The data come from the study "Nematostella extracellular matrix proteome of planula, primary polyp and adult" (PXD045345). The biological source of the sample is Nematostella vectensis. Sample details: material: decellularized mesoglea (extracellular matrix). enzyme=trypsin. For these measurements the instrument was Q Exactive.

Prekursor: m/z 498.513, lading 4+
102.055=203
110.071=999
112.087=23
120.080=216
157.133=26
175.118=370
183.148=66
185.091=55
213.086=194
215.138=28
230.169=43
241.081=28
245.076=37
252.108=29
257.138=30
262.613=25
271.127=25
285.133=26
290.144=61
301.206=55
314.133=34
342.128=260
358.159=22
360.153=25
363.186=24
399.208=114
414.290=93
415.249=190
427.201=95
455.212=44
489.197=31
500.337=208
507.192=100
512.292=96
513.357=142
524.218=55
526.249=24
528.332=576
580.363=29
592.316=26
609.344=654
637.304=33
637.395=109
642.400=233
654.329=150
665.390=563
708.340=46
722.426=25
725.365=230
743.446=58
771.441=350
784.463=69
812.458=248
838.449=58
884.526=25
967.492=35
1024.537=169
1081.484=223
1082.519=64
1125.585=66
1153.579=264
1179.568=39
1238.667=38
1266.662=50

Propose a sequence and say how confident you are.
[TMT6plex]-AGGIHFPDEIALNHDR
Certainty: 0.99

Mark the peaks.
immonium E at 102.055, immonium H at 110.071, immonium R-NH3 at 112.087, immonium F at 120.080, y1 at 175.118, internal PD-CO at 185.091, internal PD at 213.086, cleaved tag at 230.169, internal DE at 245.076, internal NH at 252.108, internal HF-CO at 257.138, y4-NH3++ at 262.613, y4++ at 271.127, internal HF at 285.133, y2 at 290.144, b1 at 301.206, internal PDE at 342.128, internal DEI at 358.159, internal FPD at 360.153, y6++ at 363.186, b3 at 415.249, y3 at 427.201, internal PDEI at 455.212, internal FPDE at 489.197, a4 at 500.337, y4-NH3 at 524.218, internal PDEIA at 526.249, b4 at 528.332, y5-NH3 at 637.304, a5 at 637.395, y5 at 654.329, b5 at 665.390, y6-NH3 at 708.340, y6 at 725.365, a6 at 784.463, b6 at 812.458, y7 at 838.449, y8 at 967.492, b8 at 1024.537, y9 at 1082.519, a9 at 1125.585, b9 at 1153.579, y10 at 1179.568, a10 at 1238.667, b10 at 1266.662

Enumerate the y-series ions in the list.
y1, y2, y3, y4, y5, y6, y7, y8, y9 and y10.

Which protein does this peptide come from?
PDZ domain-containing protein (NEMVEDRAFT_v1g10117, A7SS78), residues 461 to 476.